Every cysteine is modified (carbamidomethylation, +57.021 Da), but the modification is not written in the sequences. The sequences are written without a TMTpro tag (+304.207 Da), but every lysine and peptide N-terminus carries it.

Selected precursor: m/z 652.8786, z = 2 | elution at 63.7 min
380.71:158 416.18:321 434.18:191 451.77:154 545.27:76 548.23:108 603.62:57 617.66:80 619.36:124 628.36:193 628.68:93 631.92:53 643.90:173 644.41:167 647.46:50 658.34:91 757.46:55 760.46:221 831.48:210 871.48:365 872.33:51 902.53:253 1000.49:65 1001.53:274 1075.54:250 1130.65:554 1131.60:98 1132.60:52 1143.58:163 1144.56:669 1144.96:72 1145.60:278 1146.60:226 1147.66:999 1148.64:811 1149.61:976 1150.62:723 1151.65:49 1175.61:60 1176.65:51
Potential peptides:
* ENVIAAVER 99%
Modified residues: only the fixed ones | Chemical formula: C50[13C]7H98N14[15N]2O18 | Theoretical neutral mass: 1303.7421 Da | Bond coverage: 8 of 8 | Stretches of unproven order: none
Annotation:
ion	m/z
b1	434.18
y5	545.27
b2	548.23
a3	619.36
precursor-H2O^2	643.90
b3	647.46
y6	658.34
y7	757.46
b4	760.46
b5	831.48
y8	871.48
y8 M+1	872.33
b6	902.53
b7	1001.53
b8	1130.65
b8 M+1	1131.60

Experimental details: Biological source: Streptomyces formicae. Sample conditions: material: whole-cell biomass; medium: SFM agar; time: 5 days growth. The proteins underwent trypsin digestion. Fragmentation: CID; instrument: Orbitrap Eclipse. Fragments were measured at unit resolution, so match them within 0.5 m/z.